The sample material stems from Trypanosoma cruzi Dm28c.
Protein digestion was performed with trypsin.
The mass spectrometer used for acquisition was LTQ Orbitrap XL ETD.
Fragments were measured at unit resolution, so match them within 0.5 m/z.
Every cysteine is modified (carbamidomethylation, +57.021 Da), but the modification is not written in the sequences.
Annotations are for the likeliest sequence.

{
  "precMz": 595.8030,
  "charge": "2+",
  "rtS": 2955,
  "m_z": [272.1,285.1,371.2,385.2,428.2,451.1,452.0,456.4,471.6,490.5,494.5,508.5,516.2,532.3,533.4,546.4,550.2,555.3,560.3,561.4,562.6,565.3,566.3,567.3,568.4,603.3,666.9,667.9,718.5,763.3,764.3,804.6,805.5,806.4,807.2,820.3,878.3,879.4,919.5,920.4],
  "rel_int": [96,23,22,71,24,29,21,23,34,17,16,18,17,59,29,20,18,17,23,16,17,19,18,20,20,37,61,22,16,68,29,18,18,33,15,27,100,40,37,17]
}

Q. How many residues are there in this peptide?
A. 11 residues long.

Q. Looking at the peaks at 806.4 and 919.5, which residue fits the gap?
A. Gap of 113.1 observed, consistent with residue mass 113.1 for leucine or isoleucine (L/I).

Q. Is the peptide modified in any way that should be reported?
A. Negative.

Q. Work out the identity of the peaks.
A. 272.1 = y2 +PR, 385.2 = y3 +L, 532.3 = y4 +F, 603.3 = y5 +A, 763.3 = y6 +C, 878.3 = y7 +D, 546.4 = y10++ +GGV, 428.2 = b5, 806.4 = b8 +CAF, 919.5 = b9 +L, 285.1 = a4, 764.3 = y6 iso1, 807.2 = b8 iso1, 879.4 = y7 iso1, 920.4 = b9 iso1

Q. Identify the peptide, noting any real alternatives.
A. {"VGGVDCAFLPR": "firm"}

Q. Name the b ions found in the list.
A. b5, b8 and b9.